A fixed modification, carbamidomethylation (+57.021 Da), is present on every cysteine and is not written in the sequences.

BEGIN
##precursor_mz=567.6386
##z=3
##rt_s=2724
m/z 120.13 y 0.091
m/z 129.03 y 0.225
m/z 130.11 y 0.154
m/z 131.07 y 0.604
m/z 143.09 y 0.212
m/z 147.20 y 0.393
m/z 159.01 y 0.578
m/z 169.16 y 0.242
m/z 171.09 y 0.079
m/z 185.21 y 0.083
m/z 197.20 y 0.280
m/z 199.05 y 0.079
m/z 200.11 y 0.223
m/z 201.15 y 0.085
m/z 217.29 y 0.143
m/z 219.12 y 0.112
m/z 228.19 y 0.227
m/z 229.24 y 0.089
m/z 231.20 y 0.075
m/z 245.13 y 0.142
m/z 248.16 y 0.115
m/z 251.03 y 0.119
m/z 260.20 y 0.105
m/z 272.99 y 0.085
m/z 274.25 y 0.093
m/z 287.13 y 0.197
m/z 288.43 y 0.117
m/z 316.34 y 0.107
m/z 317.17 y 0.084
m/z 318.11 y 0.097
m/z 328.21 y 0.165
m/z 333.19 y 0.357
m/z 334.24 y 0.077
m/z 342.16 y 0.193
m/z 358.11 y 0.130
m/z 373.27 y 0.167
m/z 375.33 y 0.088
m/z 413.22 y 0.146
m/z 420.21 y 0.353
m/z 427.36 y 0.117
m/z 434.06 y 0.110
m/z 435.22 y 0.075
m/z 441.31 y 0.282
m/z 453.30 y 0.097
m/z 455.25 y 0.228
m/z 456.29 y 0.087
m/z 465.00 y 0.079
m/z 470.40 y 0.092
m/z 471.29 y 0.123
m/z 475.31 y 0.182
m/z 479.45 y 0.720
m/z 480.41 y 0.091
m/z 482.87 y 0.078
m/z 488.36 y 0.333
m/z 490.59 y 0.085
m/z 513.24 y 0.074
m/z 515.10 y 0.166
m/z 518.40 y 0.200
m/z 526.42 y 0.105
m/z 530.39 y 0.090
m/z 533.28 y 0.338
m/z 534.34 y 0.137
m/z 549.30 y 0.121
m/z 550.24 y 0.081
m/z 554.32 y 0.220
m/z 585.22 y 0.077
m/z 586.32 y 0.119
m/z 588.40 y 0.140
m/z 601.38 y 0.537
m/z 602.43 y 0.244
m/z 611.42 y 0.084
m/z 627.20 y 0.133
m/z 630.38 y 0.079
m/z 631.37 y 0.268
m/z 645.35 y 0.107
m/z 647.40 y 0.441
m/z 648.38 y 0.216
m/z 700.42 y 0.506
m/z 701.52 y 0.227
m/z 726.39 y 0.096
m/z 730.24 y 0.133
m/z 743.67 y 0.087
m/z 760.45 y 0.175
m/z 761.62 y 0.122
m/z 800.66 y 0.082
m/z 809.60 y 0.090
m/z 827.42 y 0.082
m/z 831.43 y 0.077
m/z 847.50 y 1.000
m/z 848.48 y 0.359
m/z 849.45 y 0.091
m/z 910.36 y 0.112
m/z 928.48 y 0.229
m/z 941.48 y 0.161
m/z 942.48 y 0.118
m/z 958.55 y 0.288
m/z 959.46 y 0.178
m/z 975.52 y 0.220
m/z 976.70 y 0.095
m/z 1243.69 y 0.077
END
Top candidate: VPPFIGDTNLNLSWK (confident)
PTMs: none; Chemical formula: C80H121N19O22; Intensity explained: 38%; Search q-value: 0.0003; Neutral mass: 1699.894 Da
Interpreted peaks: F immonium at 120.13, y1 at 147.20, W immonium at 159.01, a2 at 169.16, b2 at 197.20, y2 at 333.19, y3 at 420.21, b4 at 441.31, b9++ at 471.29, y8-H2O++ at 479.45, y8++ at 488.36, a5 at 526.42, y4 at 533.28, y4 isotope at 534.34, b5 at 554.32, b6 at 611.42, y5-NH3 at 630.38, y5 at 647.40, y5 isotope at 648.38, b7 at 726.39, y6 at 760.45, b8 at 827.42, b9 at 941.48, b9 isotope at 942.48, y8-NH3 at 958.55, y8-NH3 isotope at 959.46, y8 at 975.52, y8 isotope at 976.70, y11-NH3 at 1243.69

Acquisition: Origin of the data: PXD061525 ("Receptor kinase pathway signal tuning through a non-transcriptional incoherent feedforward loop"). The sample under study is from Arabidopsis thaliana. Conditions of this sample: treatment: CLE45 peptide; material: seedlings; dose: 20 nM; time: 2 h treatment; extract: anti-GFP immunoprecipitate, MAKR5 gel band 60-100 kDa. The digest was prepared with trypsin. The peptides were measured on Orbitrap Fusion. Fragment masses are of low resolution, good to about 0.5 m/z.